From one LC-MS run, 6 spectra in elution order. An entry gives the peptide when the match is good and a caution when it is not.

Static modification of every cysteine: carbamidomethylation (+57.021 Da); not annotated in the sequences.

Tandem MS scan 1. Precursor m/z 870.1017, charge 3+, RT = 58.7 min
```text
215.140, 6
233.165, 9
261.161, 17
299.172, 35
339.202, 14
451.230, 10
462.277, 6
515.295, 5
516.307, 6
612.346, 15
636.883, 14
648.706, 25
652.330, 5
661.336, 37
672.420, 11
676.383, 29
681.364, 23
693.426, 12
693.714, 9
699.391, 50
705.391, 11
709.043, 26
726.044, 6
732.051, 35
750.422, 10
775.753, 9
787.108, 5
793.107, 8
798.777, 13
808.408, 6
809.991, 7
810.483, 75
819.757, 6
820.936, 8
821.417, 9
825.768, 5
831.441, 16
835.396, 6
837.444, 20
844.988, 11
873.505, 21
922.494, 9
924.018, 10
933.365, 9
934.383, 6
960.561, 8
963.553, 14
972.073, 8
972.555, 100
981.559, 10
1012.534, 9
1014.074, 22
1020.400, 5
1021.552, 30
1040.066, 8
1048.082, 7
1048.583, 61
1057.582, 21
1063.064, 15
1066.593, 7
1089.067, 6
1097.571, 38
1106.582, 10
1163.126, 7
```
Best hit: GQLST[Phospho]PTGS[Phospho]PHLTTVHR[Label:13C(6)]PLPPSR[Label:13C(6)]
Certainty: 95%
Precursor error: +2.7 ppm | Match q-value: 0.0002 | Protein match: Phosphatase and actin regulator 3 (PHACTR3, Q96KR7) | Measured neutral mass: 2607.283 Da
Explained peaks: 462.28 y4+ | 672.42 y6+ | 636.88 y11++ | 693.43 y12++ | 810.48 y14++ | 922.49 y16++ | 1021.55 y18++ | 808.41 y21+++ | 299.17 b3+ | 844.99 y15-H3PO4++ | 873.51 y16-H3PO4++ | 972.56 y18-H3PO4++ | 1012.53 y18-H2O++ | 1063.06 y19-H3PO4++ | 1106.58 y20-H3PO4++ | 1163.13 y21-H3PO4++ | 837.44 precursor-H3PO4+++

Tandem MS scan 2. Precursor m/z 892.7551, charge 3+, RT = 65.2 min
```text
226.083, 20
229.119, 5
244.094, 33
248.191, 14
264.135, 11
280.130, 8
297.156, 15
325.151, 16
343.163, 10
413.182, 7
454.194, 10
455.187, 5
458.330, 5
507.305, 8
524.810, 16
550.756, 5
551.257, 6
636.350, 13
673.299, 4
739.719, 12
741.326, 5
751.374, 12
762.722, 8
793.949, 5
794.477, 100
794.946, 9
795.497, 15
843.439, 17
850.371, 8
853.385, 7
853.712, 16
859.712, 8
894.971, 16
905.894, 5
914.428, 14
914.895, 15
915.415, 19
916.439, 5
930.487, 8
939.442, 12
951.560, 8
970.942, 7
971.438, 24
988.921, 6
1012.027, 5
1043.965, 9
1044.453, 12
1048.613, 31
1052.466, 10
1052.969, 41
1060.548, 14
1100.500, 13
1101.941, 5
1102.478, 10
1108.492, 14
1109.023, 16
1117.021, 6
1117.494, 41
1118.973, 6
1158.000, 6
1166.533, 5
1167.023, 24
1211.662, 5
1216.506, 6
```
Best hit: EY[Phospho]SPPYAPSHQQYPPSHATPLPK[Label:2H(4)]
Certainty: 45%
Runners-up: EYS[Phospho]PPYAPSHQQYPPSHATPLPK[Label:2H(4)] (prob. 40%)
The fragments leave the site open.
Protein match: Zinc finger CCCH domain-containing protein 4 (ZC3H4, Q9UPT8) | Measured neutral mass: 2675.243 Da
Explained peaks under the best match: 248.19 y2+ | 458.33 y4+ | 951.56 y9+ | 1048.61 y10+ | 524.81 y10++ | 894.97 y16++ | 930.49 y17++ | 1012.03 y18++ | 1060.55 y19++ | 739.72 y20+++

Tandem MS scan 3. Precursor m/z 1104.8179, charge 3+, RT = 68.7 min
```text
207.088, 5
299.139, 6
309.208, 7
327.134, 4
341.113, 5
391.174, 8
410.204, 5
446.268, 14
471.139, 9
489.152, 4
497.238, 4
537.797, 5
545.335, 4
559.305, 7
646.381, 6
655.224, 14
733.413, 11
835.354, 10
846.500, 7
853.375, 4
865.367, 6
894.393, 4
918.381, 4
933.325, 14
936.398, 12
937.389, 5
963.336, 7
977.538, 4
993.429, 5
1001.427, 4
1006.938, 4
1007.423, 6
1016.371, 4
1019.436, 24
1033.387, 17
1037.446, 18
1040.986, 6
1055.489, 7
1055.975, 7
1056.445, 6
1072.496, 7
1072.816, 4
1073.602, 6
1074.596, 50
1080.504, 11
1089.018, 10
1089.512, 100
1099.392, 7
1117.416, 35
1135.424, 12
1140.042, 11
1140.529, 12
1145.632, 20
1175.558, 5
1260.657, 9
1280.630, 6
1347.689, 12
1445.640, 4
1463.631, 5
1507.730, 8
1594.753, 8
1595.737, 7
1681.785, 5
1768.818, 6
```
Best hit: SPHS[Phospho]PS[Phospho]PIATPPSQSSSCSDAPMLSTVHSAK[Label:2H(4)]
Certainty: 65%
Runners-up: S[Phospho]PHSPS[Phospho]PIATPPSQSSSCSDAPMLSTVHSAK[Label:2H(4)] (prob. 30%)
The fragments leave the site open.
Protein match: Bcl-2-associated transcription factor 1 (BCLAF1, Q9NYF8) | Measured neutral mass: 3311.432 Da
Explained peaks under the best match: 309.21 y3+ | 446.27 y4+ | 545.34 y5+ | 646.38 y6+ | 733.41 y7+ | 846.50 y8+ | 977.54 y9+ | 1074.60 y10+ | 537.80 y10++ | 1145.63 y11+ | 1260.66 y12+ | 1347.69 y13+ | 1507.73 y14+ | 1594.75 y15+ | 1681.79 y16+ | 1768.82 y17+ | 1040.99 y20++ | 1089.51 y21++ | 1140.04 y22++ | 1175.56 y23++ | 1280.63 y25++ | 489.15 b4+ | 963.34 b8+ | 1135.42 b10+ | 1080.50 y21-H2O++ | 391.17 b4-H3PO4+ | 471.14 b4-H2O+ | 655.22 b6-H3PO4+ | 865.37 b8-H3PO4+ | 936.40 b9-H3PO4+ | 1016.37 b9-H2O+ | 1037.45 b10-H3PO4+ | 1117.42 b10-H2O+ | 410.20 int. PPSQ | 497.24 int. PPSQS

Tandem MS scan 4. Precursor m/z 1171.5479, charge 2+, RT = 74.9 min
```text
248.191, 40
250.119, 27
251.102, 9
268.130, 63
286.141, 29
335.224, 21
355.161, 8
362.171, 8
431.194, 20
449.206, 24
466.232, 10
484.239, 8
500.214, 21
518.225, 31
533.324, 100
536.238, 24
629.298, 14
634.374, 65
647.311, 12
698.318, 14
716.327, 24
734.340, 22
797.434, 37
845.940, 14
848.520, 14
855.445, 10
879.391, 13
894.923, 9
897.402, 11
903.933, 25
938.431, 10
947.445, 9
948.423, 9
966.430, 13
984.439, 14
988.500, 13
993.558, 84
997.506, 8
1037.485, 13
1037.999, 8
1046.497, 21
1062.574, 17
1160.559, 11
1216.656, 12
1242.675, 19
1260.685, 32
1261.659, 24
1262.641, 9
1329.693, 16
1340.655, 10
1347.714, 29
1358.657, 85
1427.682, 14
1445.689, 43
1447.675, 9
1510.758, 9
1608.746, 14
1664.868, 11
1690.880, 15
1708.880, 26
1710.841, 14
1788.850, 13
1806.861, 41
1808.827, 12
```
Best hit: YSPTSPTYSPTS[Phospho]PVYTPTSPK[Label:2H(4)]
Certainty: 99%
Precursor error: +4.6 ppm | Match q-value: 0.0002 | Protein match: DNA-directed RNA polymerase II subunit RPB1 (POLR2A, P24928) | Measured neutral mass: 2341.081 Da
Explained peaks: 248.19 y2+ | 335.22 y3+ | 533.32 y5+ | 634.37 y6+ | 797.43 y7+ | 993.56 y9+ | 1160.56 y10+ | 1358.66 y12+ | 1445.69 y13+ | 1608.75 y14+ | 1806.86 y16+ | 903.93 y16++ | 947.45 y17++ | 1046.50 y19++ | 251.10 b2+ | 449.21 b4+ | 536.24 b5+ | 734.34 b7+ | 897.40 b8+ | 984.44 b9+ | 1062.57 y10-H3PO4+ | 1260.69 y12-H3PO4+ | 1340.66 y12-H2O+ | 1347.71 y13-H3PO4+ | 1427.68 y13-H2O+ | 1708.88 y16-H3PO4+ | 1788.85 y16-H2O+ | 894.92 y16-H2O++ | 938.43 y17-H2O++ | 997.51 y19-H3PO4++ | 1037.49 y19-H2O++ | 431.19 b4-H2O+ | 518.23 b5-H2O+ | 716.33 b7-H2O+ | 879.39 b8-H2O+ | 966.43 b9-H2O+ | 1447.68 b14-H3PO4+ | 1808.83 b17-H3PO4+ | 268.13 int. SPT-H2O | 286.14 int. SPT | 362.17 int. PTY | 484.24 int. PTSPT

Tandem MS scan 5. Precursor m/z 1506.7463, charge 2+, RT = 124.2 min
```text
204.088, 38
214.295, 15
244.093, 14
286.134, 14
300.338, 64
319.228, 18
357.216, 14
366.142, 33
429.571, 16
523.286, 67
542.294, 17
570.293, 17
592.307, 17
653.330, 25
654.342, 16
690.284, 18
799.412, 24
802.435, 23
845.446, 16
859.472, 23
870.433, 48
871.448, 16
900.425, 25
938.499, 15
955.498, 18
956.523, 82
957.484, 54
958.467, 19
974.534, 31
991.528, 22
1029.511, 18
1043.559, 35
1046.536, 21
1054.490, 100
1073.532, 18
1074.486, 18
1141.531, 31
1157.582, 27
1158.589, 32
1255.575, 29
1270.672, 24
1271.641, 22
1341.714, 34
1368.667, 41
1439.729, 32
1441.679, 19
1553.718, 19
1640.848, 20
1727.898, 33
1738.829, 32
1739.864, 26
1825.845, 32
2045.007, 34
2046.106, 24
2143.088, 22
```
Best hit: DAGVGGLTQAGFLSGELALNSPGPLS[Phospho]PSGMK[Label:2H(4)]
Certainty: 90%
Precursor error: +5.6 ppm | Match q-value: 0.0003 | Protein match: Transcription factor E2-alpha (TCF3, P15923) | Measured neutral mass: 3011.478 Da
Explained peaks: 523.29 y5+ | 690.28 y6+ | 900.43 y8+ | 1054.49 y10+ | 1141.53 y11+ | 1255.58 y12+ | 1368.67 y13+ | 1738.83 y17+ | 1825.85 y18+ | 244.09 b3+ | 570.29 b7+ | 870.43 b10+ | 592.31 y6-H3PO4+ | 802.44 y8-H3PO4+ | 859.47 y9-H3PO4+ | 956.52 y10-H3PO4+ | 1043.56 y11-H3PO4+ | 1157.58 y12-H3PO4+ | 1270.67 y13-H3PO4+ | 1341.71 y14-H3PO4+ | 1640.85 y17-H3PO4+ | 1727.90 y18-H3PO4+ | 653.33 b8-H2O+ | 1739.86 b19-H2O+ | 542.29 a7+ | 1158.59 y12-H3PO4+ M+1

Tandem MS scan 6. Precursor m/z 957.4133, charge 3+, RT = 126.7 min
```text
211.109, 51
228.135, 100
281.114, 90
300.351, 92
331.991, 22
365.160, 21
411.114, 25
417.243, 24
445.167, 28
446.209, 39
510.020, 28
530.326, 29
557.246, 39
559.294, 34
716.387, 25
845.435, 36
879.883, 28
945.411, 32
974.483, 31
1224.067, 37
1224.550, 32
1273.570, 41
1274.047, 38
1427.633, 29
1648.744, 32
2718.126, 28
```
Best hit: VQSGMGLILQGYES[Phospho]GS[Phospho]EEEGEIHEK[Label:2H(4)]
Certainty: 30%
Runners-up: VQS[Phospho]GMGLILQGYES[Phospho]GSEEEGEIHEK[Label:2H(4)] (prob. 25%); VQS[Phospho]GMGLILQGYESGS[Phospho]EEEGEIHEK[Label:2H(4)] (prob. 10%); VQSGMGLILQGY[Phospho]ES[Phospho]GSEEEGEIHEK[Label:2H(4)] (prob. 10%)
The fragments leave the site open.
Measured neutral mass: 2869.218 Da
Explained peaks under the best match: 417.24 y3+ | 530.33 y4+ | 716.39 y6+ | 845.44 y7+ | 974.48 y8+ | 228.14 b2+ | 211.11 b2-NH3+

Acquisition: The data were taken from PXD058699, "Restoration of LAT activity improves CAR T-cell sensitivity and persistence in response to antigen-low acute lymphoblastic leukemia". Sample from Homo sapiens. Sample details: strain: Jurkat (CD22BBz CAR clone) co-incubated with NALM6; material: cells; time: 15 min co-incubation; extract: phosphopeptides (TiO2 and Fe-NTA enrichment); fraction: high pH fraction 11. Digest: trypsin. Acquisition details: instrument Q Exactive HF-X, fragmentation HCD.